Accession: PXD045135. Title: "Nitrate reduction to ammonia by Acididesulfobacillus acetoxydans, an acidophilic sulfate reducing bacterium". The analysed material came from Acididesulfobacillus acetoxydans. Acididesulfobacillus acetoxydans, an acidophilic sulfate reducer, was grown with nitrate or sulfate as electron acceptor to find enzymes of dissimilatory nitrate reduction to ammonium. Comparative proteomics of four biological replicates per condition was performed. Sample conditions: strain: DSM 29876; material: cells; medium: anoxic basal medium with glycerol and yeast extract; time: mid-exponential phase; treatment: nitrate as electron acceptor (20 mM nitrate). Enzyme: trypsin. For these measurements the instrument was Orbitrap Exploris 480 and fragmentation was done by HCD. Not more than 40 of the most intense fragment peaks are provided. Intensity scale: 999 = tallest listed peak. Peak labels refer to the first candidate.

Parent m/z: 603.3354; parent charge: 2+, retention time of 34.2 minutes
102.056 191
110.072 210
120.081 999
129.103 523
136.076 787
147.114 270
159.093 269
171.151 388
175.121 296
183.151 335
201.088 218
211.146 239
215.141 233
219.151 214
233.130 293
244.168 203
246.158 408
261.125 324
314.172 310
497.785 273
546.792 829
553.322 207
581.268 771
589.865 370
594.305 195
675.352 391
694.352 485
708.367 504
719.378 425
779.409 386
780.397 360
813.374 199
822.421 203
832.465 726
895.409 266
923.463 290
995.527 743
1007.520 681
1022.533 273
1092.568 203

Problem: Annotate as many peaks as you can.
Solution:
147.114 → y1 +K
719.378 → y6
832.465 → y7 +L
995.527 → y8 +Y
1092.568 → y9 +P
546.792 → y9 2+
211.146 → b2 +LP
129.103 → y1-H2O
183.151 → a2
136.076 → imm. Y
159.093 → imm. W

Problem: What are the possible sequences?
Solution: LPYLDGITWK, 99%
Probably co-isolated: IASGAQFIVTQLGYDAR (3+), giving y1 175.121, y2 246.158, y5 581.268, b7 675.352, y6 694.352, y7 822.421, y8 923.463, y9 1022.533